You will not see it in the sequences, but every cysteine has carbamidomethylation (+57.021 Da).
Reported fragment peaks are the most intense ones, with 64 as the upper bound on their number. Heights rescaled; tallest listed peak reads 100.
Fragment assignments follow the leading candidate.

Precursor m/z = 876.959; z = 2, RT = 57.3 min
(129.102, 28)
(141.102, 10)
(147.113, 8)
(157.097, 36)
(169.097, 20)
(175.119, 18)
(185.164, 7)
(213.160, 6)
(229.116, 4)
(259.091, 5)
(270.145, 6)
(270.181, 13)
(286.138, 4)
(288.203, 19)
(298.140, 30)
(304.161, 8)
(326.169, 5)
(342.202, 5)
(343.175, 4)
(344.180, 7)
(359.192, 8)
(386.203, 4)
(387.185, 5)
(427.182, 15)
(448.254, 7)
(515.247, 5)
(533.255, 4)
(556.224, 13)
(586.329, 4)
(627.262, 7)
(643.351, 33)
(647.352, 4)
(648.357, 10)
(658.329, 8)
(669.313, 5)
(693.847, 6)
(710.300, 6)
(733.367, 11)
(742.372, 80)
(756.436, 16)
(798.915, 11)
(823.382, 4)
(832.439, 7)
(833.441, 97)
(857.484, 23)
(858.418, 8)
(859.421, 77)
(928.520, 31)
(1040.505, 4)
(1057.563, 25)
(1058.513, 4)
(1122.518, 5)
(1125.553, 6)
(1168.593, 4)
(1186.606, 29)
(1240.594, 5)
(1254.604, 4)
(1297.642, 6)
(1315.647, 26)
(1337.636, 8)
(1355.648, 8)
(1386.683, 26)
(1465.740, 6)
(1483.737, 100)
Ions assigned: 147.11 y1 +K, 359.19 y3 +PD, 586.33 y5 +AR, 643.35 y6 +G, 756.44 y7 +L, 857.48 y8 +T, 928.52 y9 +A, 1057.56 y10 +E, 1186.61 y11 +E, 1315.65 y12 +E, 658.33 y12 2+, 1386.68 y13 +A, 693.85 y13 2+, 1483.74 y14 +P, 742.37 y14 2+, 798.92 y15 2+ +L, 157.10 b1 +[Carbamyl]-L, 270.18 b2 +L, 1168.59 y11-H2O, 1297.64 y12-H2O, 1465.74 y14-H2O, 733.37 y14-H2O 2+, 129.10 a1, 141.10 internal PA-CO, 169.10 internal PA, 259.09 internal EE, 298.14 internal PAE, 427.18 internal PAEE, 556.22 internal PAEEE, 627.26 internal PAEEEA
Possible peptides:
1. [Carbamyl]-LLPAEEEATLGARPDK | 0.99
Molecular formula: C75H125N21O27
Monoisotopic mass: 1751.9054 Da
Intensity explained: 63%
Bond coverage: 13 of 15
Species: Homo sapiens
Measured neutral mass: 1751.903 Da

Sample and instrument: Derived from Homo sapiens. Precursors were fragmented using HCD.